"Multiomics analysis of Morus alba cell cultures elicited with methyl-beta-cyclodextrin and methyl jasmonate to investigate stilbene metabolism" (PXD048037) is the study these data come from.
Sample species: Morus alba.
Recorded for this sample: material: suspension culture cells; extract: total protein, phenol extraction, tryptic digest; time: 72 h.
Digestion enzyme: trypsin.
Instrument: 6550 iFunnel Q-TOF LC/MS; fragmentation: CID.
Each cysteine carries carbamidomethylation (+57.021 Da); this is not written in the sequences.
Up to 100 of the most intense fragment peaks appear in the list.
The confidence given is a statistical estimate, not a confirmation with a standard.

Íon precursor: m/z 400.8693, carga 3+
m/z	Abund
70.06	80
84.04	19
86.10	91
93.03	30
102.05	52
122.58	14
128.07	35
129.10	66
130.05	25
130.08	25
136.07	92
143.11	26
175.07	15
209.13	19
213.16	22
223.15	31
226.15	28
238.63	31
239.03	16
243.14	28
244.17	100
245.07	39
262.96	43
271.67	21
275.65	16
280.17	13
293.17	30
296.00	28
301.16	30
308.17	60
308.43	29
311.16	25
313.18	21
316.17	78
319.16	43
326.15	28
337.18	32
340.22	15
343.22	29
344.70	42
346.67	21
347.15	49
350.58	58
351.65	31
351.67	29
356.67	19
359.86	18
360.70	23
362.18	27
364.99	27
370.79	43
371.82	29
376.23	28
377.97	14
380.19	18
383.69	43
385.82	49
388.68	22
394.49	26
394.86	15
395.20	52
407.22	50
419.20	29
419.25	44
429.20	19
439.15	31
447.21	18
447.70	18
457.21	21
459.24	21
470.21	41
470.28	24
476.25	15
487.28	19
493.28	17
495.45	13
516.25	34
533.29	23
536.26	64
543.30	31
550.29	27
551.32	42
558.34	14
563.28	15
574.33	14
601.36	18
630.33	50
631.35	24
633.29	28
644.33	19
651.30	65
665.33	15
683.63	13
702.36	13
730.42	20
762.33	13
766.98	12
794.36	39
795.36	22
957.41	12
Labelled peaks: [(70.06, "P immonium"), (86.10, "L/I immonium"), (122.58, "y(2)^2"), (129.10, "y(1)-18"), (130.08, "y(1)-17"), (136.07, "Y immonium"), (226.15, "y(2)-18"), (244.17, "y(2)"), (275.65, "b(5)^2"), (280.17, "a(3)"), (308.17, "b(3)"), (326.15, "y(5)^2"), (362.18, "int(HIE-18)"), (380.19, "int(HIE)"), (388.68, "b(7)-18^2"), (394.86, "prec-18^3"), (395.20, "prec-17^3"), (407.22, "y(3)"), (447.21, "y(7)^2"), (470.21, "b(8)-18^2"), (536.26, "y(4)"), (550.29, "b(5)"), (563.28, "y(9)-18^2"), (633.29, "y(5)-18"), (651.30, "y(5)"), (665.33, "b(6)"), (762.33, "y(6)-18"), (794.36, "b(7)"), (957.41, "b(8)")]
Best hit: GLHIEDEYPK
Reliability: 0.98
Molecular formula: C54H81N13O18; Precursor error: +3.2 ppm; Explained intensity: 36%; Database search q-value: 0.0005; Measured neutral mass: 1199.586 Da; Residues whose order the peaks leave open: G1-H3, I4-E5, P9-K10